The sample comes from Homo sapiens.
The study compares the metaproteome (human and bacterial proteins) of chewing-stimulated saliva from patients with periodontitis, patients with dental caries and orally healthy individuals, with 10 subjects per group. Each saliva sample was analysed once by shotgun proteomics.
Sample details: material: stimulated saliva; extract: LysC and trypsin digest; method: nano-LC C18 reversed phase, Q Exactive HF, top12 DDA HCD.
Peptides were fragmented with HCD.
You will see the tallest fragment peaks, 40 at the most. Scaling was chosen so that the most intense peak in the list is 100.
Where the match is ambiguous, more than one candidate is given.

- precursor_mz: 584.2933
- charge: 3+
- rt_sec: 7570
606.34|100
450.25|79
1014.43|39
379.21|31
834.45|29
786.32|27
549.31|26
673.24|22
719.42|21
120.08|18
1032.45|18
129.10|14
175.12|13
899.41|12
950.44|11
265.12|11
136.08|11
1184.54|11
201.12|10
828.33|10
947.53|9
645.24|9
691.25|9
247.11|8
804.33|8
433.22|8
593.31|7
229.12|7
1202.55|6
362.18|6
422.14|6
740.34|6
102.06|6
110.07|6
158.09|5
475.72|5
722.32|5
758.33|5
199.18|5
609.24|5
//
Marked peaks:
- y1, 175.12
- y3, 379.21
- y4, 450.25
- y5, 549.31
- y6, 606.34
- y7, 719.42
- y8, 834.45
- y9, 947.53
- b5, 691.25
- b6, 804.33
- b8, 1032.45
- b10, 1202.55
- y1-NH3, 158.09
- y3-NH3, 362.18
- y4-NH3, 433.22
- b3-H2O, 422.14
- b5-H2O, 673.24
- b6-CH4SO, 740.34
- b6-H2O, 786.32
- b7-H2O, 899.41
- b8-H2O, 1014.43
- b10-H2O, 1184.54
- a1, 102.06
- a2, 265.12
- ID-CO internal, 201.12
- ID internal, 229.12
- imm H, 110.07
- imm F, 120.08
- imm Y, 136.08
Proposed peptide: EYM(ox)NHLIDIGVAGFR - 99%
Modified residues: oxidation on M3; Chemical formula: C78H119N21O23S; Cleavages seen: 9 of 14; Order not fixed by the main ion series: E1-H5, G13-F14